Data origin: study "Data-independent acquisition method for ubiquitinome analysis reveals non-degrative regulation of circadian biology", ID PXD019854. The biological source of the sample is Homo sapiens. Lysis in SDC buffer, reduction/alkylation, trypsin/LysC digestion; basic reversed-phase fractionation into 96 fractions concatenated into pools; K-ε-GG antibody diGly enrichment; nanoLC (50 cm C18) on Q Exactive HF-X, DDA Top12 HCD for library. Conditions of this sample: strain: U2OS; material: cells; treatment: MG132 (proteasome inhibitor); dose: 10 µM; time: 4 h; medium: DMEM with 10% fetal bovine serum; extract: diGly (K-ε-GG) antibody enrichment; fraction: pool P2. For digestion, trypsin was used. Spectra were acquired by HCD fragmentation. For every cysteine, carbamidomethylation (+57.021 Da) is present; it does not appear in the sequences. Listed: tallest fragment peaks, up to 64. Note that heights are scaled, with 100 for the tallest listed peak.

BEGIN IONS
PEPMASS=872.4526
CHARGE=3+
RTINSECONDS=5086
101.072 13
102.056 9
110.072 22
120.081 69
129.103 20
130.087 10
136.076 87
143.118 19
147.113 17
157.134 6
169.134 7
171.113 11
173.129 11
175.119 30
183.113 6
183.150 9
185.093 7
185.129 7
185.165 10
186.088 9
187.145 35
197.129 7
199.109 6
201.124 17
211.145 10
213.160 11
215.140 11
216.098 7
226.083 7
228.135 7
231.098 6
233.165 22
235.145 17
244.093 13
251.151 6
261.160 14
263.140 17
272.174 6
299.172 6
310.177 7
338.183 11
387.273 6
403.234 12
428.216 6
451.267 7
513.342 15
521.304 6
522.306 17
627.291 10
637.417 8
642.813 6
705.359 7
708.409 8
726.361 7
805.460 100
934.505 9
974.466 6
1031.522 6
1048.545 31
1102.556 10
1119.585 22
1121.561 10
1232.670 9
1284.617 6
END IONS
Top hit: VTDK(+114.04)FTESVYVLANEPSVALYR
Probability: 99%
Precursor mass error: +3.1 ppm
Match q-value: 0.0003
Protein: BLOC-1-related complex subunit 8 (BORCS8, Q96FH0)
Protein positions: 13-34
Species: Homo sapiens
Neutral mass: 2614.336 Da
Residues the ladder does not order: V1-T2, D3-F5, T6-V9, S17-V18
Peak annotations:
  102.056 immonium E
  120.081 immonium F
  136.076 immonium Y
  143.118 internal VA-CO
  157.134 internal LA-CO
  171.113 internal VA
  173.129 a2
  175.119 y1
  183.113 b2-H2O
  185.093 internal PS
  185.129 internal LA
  185.165 internal VL-CO
  186.088 internal AN
  201.124 b2
  213.160 internal VL
  216.098 internal NE-CO
  226.083 internal NE-H2O
  231.098 internal TE
  235.145 internal VY-CO
  244.093 internal NE
  263.140 internal VY
  299.172 internal LAN
  338.183 y2
  403.234 y7++
  428.216 internal LANE
  451.267 y3
  522.306 y4
  642.813 b10++
  705.359 b5
  708.409 y6
  805.460 y7
  934.505 y8
  1031.522 y9-NH3
  1048.545 y9
  1102.556 y10-NH3
  1119.585 y10
  1121.561 b9
  1232.670 y11
  1284.617 b10